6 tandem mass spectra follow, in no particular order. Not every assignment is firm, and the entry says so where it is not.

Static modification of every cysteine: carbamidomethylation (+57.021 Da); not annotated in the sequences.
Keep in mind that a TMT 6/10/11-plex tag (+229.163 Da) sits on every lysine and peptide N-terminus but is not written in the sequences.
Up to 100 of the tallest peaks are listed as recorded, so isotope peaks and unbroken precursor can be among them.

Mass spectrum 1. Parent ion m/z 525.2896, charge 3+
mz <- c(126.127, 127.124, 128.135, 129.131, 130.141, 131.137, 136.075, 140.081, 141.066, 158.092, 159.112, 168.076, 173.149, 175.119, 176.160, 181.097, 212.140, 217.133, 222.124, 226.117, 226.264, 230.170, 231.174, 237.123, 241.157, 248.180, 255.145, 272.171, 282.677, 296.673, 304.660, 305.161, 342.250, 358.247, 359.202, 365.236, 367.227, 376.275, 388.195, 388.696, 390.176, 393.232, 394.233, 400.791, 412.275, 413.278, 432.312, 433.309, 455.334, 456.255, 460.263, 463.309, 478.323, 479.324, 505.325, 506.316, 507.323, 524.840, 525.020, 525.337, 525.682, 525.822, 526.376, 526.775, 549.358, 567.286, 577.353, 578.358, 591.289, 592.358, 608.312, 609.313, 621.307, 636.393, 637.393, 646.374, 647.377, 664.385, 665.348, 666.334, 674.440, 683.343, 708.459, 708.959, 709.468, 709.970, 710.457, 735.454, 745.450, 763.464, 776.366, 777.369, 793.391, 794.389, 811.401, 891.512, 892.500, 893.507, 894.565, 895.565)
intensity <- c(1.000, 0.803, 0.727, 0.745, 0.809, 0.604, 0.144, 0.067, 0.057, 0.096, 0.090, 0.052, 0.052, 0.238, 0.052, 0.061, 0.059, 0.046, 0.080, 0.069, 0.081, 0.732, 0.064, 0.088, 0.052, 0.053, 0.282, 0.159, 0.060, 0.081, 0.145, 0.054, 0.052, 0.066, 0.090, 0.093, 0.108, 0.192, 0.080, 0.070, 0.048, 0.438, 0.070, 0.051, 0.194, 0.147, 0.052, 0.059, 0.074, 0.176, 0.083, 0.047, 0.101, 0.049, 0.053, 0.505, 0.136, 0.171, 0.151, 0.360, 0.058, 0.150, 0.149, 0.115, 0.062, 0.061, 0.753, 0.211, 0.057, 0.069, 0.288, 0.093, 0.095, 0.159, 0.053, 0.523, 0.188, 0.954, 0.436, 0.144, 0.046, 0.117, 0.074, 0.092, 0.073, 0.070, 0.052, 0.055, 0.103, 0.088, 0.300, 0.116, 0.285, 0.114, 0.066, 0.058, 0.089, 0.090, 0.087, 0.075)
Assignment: YIASVQGST[-18.0106]PSPR (prob. 0.50); else YIASVQGS[-18.0106]TPSPR (prob. 0.40)
Localization is not certain.
Assigned peaks (best match):
y1: 175.119
y2: 272.171
y3: 359.202
y4: 456.255
y7: 683.343
y8: 811.401
b1: 393.232
b2: 506.316
b3: 577.353
b4: 664.385
b6: 891.512
y1-NH3: 158.092
y2-NH3: 255.145
y6-H2O: 608.312
y6-H2O++: 304.660
y8-H2O: 793.391
b4-H2O: 646.374
a1: 365.236
a2: 478.323
a3: 549.358
a4: 636.393
int T[-18.0106]P: 181.097
immonium Y: 136.075
tag ion: 230.170
reporter ion: 126.127
reporter ion: 127.124
reporter ion: 128.135
reporter ion: 129.131
reporter ion: 130.141
reporter ion: 131.137
tag ion 13C: 231.174
y6-H2O++ 13C: 305.161
b1 13C: 394.233
a2 13C: 479.324
b2 13C: 507.323
b3 13C: 578.358
y6-H2O 13C: 609.313
a4 13C: 637.393
b4-H2O 13C: 647.377
y8-H2O 13C: 794.389

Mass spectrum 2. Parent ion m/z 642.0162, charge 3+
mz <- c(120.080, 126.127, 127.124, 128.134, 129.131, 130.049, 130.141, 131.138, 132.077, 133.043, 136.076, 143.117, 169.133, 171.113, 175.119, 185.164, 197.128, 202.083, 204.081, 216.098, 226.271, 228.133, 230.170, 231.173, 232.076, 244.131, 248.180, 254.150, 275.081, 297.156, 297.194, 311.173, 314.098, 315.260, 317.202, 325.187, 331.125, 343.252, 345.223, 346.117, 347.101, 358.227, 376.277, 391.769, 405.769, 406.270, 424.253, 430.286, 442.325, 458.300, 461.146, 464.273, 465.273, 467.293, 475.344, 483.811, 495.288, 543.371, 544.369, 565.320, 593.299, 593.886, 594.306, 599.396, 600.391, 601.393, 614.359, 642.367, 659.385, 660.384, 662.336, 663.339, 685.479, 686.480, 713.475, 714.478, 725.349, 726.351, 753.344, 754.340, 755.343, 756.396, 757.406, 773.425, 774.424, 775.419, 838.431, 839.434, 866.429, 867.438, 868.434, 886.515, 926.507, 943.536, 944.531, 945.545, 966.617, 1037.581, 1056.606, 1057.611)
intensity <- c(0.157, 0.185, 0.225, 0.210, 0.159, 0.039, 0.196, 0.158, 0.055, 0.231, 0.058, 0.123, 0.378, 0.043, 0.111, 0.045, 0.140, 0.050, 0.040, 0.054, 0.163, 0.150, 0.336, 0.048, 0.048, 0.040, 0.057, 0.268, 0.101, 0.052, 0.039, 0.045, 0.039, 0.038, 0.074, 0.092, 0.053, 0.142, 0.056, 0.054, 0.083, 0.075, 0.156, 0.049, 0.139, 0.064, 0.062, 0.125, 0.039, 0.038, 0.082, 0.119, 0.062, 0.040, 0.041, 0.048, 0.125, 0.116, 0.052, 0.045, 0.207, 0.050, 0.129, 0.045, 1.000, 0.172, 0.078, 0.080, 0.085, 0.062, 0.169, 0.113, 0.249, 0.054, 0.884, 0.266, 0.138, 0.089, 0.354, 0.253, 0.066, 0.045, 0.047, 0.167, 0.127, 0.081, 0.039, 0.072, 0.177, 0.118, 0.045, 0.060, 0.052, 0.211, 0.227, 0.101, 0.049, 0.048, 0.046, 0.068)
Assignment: SFECLLGLNSNIGIR as its M+2 isotope (prob. 0.99)
PTMs: only the fixed ones
Residues whose order the peaks leave open: E3-C4, S10-N11, G13-I14
Assigned peaks:
y1: 175.119
y3: 345.223
y4: 458.300
y6: 659.385
y7: 773.425
y8: 886.515
y9: 943.536
y10: 1056.606
b1: 317.202
b2: 464.273
b4: 753.344
b5: 866.429
y7-NH3: 756.396
y9-NH3: 926.507
a3: 565.320
a4: 725.349
a5: 838.431
immonium F: 120.080
immonium C(cam): 133.043
tag ion: 230.170
reporter ion: 126.127
reporter ion: 127.124
reporter ion: 128.134
reporter ion: 129.131
reporter ion: 130.141
reporter ion: 131.138
tag ion 13C: 231.173
b2 13C: 465.273
y6 13C: 660.384
a4 13C: 726.351
b4 13C: 754.340
b4 13C2: 755.343
y7-NH3 13C: 757.406
y7 13C: 774.424
a5 13C: 839.434
b5 13C: 867.438
b5 13C2: 868.434
y9 13C: 944.531
y10 13C: 1057.611

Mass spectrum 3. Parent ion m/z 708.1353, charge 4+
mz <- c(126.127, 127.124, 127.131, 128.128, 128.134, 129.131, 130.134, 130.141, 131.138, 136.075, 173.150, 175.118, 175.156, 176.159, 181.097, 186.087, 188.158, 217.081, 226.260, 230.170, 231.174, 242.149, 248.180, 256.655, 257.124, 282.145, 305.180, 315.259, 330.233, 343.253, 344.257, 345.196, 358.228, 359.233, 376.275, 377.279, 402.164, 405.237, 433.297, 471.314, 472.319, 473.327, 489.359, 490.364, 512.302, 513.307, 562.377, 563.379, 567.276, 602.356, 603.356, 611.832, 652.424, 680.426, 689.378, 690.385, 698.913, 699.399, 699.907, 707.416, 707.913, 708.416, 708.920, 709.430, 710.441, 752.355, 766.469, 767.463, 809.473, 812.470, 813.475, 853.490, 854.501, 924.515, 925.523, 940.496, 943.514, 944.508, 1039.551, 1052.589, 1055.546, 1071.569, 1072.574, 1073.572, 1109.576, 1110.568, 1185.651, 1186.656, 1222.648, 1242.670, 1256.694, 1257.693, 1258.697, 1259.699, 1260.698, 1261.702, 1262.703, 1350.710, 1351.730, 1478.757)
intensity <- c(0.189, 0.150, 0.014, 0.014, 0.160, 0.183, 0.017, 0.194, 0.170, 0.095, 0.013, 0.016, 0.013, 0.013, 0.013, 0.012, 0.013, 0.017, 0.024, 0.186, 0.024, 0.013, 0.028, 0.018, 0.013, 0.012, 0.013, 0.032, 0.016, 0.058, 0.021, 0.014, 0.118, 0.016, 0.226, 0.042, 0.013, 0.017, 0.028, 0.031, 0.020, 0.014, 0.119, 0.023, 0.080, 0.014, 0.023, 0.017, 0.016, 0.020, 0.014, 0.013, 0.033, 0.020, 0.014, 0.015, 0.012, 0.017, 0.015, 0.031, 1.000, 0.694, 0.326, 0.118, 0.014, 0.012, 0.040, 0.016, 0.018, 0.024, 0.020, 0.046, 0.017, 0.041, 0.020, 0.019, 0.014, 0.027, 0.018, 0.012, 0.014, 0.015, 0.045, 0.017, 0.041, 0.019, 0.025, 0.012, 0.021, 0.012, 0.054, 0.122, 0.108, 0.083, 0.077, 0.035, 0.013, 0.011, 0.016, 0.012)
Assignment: QPGPVTN[+0.9840]GQLQQPTTGAASGGYIK (prob. 0.95)
PTMs: deamidation on N7
Residues whose order the peaks leave open: P2-G3, P4-T6, G8-Q9, P13-T15, G16-A18
Assigned peaks:
y1: 376.275
y2: 489.359
y3: 652.424
y5: 766.469
y6: 853.490
y9: 1052.589
y12: 1351.730
b1: 358.228
b3: 512.302
b6: 809.473
b7: 924.515
b9: 1109.576
b10: 1222.648
b11: 1350.710
b12: 1478.757
y17-H2O++: 944.508
a1: 330.233
int GQ: 186.087
int TN[+0.9840]: 217.081
int QL: 242.149
int QQ: 257.124
int TN[+0.9840]GQ: 402.164
int PGPVTN[+0.9840]: 567.276
immonium Y: 136.075
tag ion: 230.170
reporter ion: 126.127
reporter ion: 127.124
reporter ion: 127.131
reporter ion: 128.128
reporter ion: 128.134
reporter ion: 129.131
reporter ion: 130.134
reporter ion: 130.141
reporter ion: 131.138
tag ion 13C: 231.174
b1 13C: 359.233
y1 13C: 377.279
y2 13C: 490.364
b3 13C: 513.307
y6 13C: 854.501
b7 13C: 925.523

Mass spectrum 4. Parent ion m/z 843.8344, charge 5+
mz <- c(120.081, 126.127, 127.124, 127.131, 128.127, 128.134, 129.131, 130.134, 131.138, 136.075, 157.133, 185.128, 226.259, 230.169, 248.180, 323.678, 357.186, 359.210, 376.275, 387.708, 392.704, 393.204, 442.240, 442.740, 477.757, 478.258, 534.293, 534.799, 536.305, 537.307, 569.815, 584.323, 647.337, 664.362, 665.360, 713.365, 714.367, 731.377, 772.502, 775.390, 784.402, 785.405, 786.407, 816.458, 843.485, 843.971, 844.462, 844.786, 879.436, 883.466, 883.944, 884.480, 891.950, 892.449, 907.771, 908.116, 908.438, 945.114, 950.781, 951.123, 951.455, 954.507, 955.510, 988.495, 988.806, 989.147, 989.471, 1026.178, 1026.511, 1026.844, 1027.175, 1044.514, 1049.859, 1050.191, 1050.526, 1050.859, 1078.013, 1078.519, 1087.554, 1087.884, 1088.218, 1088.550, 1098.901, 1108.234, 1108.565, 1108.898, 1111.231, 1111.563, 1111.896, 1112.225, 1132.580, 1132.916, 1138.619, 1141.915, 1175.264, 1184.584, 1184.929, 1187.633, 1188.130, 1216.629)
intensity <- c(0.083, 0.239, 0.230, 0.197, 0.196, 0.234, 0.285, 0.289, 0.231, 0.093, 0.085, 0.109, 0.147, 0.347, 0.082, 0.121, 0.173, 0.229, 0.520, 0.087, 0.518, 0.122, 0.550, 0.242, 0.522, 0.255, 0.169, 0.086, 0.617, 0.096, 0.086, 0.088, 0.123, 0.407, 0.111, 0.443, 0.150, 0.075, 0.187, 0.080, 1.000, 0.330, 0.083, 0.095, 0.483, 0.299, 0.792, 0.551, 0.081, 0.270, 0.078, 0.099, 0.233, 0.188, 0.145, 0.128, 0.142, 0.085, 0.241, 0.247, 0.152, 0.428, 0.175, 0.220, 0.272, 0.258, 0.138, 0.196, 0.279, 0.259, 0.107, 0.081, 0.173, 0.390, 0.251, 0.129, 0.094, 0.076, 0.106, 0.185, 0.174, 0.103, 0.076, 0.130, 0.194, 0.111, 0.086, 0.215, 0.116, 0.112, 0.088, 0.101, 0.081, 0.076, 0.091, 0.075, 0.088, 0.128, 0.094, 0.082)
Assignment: EPAGEAVALALLESPRPEGGEEPPRPSPEETQQCK as its M+1 isotope (prob. 0.99)
PTMs: only the fixed ones
Residues whose order the peaks leave open: P2-G4, S14-E18, G19-E22, P23-Q32
Assigned peaks:
y1: 376.275
y2: 536.305
y3: 664.362
y13++: 891.950
y17++: 1078.013
y22+++: 907.771
y23+++: 950.781
y24+++: 988.495
y25+++: 1026.178
y26+++: 1049.859
y27+++: 1087.554
y28+++: 1111.231
b1: 359.210
b4: 584.323
b5: 713.365
b6: 784.402
b7: 883.466
b8: 954.507
b10: 1138.619
b22++: 1216.629
y3-NH3: 647.337
y4-NH3: 775.390
int AL-CO: 157.133
int AL: 185.128
tag ion: 230.169
reporter ion: 126.127
reporter ion: 127.124
reporter ion: 127.131
reporter ion: 128.127
reporter ion: 128.134
reporter ion: 129.131
reporter ion: 130.134
reporter ion: 131.138
y2 13C: 537.307
y3 13C: 665.360
b5 13C: 714.367
b6 13C: 785.405
b6 13C2: 786.407
y13++ 13C: 892.449
y23+++ 13C: 951.123
y23+++ 13C2: 951.455
b8 13C: 955.510
y25+++ 13C: 1026.511
y25+++ 13C2: 1026.844
y25+++ 13C3: 1027.175
y26+++ 13C: 1050.191
y26+++ 13C2: 1050.526
y26+++ 13C3: 1050.859
y17++ 13C: 1078.519
y27+++ 13C: 1087.884
y27+++ 13C2: 1088.218
y27+++ 13C3: 1088.550
y28+++ 13C: 1111.563
y28+++ 13C2: 1111.896
y28+++ 13C3: 1112.225

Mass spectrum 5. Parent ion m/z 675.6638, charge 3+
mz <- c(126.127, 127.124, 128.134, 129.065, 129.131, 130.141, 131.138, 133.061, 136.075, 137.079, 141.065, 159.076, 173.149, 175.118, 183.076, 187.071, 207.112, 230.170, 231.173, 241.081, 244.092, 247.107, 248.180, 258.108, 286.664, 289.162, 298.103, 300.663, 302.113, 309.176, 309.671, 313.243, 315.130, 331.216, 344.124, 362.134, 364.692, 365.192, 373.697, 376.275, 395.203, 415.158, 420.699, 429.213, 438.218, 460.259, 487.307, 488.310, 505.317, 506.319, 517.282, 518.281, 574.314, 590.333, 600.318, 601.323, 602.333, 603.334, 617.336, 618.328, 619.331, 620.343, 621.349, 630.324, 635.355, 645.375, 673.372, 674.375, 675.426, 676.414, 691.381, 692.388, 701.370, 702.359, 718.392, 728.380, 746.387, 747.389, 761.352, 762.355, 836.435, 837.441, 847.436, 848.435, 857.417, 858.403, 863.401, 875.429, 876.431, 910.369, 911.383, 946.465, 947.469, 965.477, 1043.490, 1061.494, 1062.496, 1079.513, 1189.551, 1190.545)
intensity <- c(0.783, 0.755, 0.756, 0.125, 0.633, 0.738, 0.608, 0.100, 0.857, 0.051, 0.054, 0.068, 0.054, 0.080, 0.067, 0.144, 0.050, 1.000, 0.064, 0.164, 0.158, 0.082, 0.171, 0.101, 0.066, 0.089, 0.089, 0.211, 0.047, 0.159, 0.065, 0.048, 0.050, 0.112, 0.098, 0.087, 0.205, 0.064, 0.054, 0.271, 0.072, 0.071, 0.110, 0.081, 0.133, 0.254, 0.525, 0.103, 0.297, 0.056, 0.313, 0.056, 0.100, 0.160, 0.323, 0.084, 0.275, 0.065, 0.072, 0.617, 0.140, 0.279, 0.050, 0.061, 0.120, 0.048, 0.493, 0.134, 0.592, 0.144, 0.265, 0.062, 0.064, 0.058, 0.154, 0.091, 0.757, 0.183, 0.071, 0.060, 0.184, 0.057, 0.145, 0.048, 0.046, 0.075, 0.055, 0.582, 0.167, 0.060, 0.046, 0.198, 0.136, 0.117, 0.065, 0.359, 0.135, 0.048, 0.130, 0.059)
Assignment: none found

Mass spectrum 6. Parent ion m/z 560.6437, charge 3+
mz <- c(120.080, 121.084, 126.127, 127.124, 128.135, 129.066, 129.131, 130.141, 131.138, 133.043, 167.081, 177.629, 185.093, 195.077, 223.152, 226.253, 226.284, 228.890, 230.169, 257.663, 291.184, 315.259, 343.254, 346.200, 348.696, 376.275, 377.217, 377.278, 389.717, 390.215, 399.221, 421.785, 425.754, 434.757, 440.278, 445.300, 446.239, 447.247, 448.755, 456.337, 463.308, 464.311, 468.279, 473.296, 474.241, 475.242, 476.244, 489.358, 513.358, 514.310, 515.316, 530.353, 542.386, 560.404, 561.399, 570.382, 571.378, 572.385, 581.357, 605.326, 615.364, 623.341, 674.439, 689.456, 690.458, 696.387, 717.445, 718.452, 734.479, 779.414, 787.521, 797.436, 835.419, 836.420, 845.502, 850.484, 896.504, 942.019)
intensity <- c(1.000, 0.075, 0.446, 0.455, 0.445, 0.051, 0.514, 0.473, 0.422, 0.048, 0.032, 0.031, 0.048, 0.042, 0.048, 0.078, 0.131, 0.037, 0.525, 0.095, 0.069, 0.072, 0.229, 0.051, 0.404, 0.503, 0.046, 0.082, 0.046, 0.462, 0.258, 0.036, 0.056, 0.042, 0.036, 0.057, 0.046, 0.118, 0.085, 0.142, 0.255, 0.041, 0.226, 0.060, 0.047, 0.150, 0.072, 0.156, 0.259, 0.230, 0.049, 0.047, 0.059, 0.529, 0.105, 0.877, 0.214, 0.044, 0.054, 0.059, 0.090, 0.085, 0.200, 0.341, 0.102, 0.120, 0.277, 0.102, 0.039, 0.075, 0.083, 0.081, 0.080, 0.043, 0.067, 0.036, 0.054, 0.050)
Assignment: not identified

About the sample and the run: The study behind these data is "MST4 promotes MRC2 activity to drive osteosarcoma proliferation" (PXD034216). Derived from Homo sapiens. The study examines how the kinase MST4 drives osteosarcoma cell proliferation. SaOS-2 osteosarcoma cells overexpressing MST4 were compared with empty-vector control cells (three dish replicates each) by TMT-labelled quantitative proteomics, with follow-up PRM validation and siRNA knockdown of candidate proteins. Recorded for this sample: strain: SaOS-2; material: osteosarcoma cells; tmt mix: MST4 overexpression and empty vector control, three replicates each. Enzyme used for proteolysis: trypsin. Instrument: Orbitrap Fusion; fragmentation: HCD.